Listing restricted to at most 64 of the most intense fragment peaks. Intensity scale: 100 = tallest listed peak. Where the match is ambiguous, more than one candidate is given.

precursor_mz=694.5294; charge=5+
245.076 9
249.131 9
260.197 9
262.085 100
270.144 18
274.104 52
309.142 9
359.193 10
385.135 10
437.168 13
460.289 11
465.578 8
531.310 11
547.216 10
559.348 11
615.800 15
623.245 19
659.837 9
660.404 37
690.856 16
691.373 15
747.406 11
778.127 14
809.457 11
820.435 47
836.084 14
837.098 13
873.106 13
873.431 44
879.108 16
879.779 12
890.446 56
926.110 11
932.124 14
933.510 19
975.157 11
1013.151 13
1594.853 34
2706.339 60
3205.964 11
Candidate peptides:
1. TC[Carbamidomethyl]VADESAENC[Carbamidomethyl]DKSLH[Carbamidomethyl]TLFGDKLC[Carbamidomethyl]TVATLR | 15%
2. TC[Carbamidomethyl]VADESAENC[Carbamidomethyl]DK[Carbamidomethyl]SLHTLFGDKLC[Carbamidomethyl]TVATLR | 10%
3. TC[Carbamidomethyl]VADESAE[Carbamidomethyl]NC[Carbamidomethyl]DKSLHTLFGDKLC[Carbamidomethyl]TVATLR | 5%
4. TC[Carbamidomethyl]VADE[Carbamidomethyl]SAENC[Carbamidomethyl]DKSLHTLFGDKLC[Carbamidomethyl]TVATLR | 5%
The fragments leave the site open.
Measured neutral mass: 3467.611 Da
Identified fragments for the leading candidate: int. DE 245.076 | b2 262.085 | y4 460.289 | y9++ 531.310 | b5 547.216 | y5 559.348 | y6 660.404 | y12++ 690.856 | y13++ 747.406 | y7 820.435 | y21+++ 836.084 | y22+++ 879.108 | y8 933.510 | y26+++ 1013.151 | y14 1594.853 | y23 2706.339

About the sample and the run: Sample from Homo sapiens. The sample: material: cerebrospinal fluid. Digested with trypsin. The data come from Q Exactive. Multiply charged fragments may be listed at their singly charged m/z, since the data were charge-deconvoluted.